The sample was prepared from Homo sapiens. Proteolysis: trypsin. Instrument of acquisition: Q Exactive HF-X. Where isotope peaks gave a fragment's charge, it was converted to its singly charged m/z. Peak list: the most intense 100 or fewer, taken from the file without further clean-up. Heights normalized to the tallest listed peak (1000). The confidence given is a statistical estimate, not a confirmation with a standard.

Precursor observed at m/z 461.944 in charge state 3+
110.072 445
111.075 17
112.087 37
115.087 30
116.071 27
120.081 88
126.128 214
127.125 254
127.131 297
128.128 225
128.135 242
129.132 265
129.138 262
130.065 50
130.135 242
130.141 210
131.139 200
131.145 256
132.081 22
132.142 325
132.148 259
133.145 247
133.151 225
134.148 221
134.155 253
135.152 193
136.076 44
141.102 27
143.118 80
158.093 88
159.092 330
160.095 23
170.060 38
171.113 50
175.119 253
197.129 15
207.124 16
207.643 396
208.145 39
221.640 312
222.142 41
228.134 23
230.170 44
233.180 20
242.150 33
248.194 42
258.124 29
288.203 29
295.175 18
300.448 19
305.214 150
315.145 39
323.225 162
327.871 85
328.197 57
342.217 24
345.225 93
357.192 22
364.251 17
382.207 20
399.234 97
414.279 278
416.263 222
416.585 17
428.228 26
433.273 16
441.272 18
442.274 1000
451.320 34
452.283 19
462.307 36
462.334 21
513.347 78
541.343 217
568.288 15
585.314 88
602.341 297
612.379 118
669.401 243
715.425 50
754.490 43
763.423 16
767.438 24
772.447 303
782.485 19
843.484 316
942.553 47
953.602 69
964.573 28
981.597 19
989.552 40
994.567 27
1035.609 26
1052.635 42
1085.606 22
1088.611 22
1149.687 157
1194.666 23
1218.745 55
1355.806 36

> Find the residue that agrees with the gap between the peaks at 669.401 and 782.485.
The peaks are 113.084 apart, matching leucine or isoleucine (L/I) with residue mass 113.084.

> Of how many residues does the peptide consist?
Residue count: 10.

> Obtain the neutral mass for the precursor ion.
Applying (m/z − 1.00728) × 3 yields 1382.810 Da.

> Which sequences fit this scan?
#1 [TMTpro]-HVAGLWAGLR | 0.99

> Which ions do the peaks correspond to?
110.072 imm. H, 111.075 imm. H 13C, 112.087 imm. R-NH3, 126.128 reporter, 127.125 reporter, 127.131 reporter, 128.128 reporter, 128.135 reporter, 129.132 reporter, 129.138 reporter, 130.135 reporter, 130.141 reporter, 131.139 reporter, 131.145 reporter, 132.142 reporter, 132.148 reporter, 133.145 reporter, 133.151 reporter, 134.148 reporter, 134.155 reporter, 135.152 reporter, 143.118 int(VA-CO), 158.093 y1-NH3, 159.092 imm. W, 160.095 imm. W 13C, 171.113 int(VA), 175.119 y1, 221.640 b1²⁺, 222.142 b1²⁺ 13C, 228.134 int(VAG), 242.150 int(AGL), 258.124 int(WA), 288.203 y2, 305.214 cleaved tag, 315.145 int(WAG), 328.197 y3-NH3, 345.225 y3, 357.192 int(GLW), 399.234 y4-NH3, 414.279 a1, 416.263 y4, 428.228 int(AGLW), 442.274 b1, 513.347 a2, 541.343 b2, 585.314 y5-NH3, 602.341 y5, 612.379 b3, 669.401 b4, 715.425 y6, 754.490 a5, 772.447 y7, 782.485 b5, 843.484 y8, 942.553 y9

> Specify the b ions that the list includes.
b1, b2, b3, b4 and b5.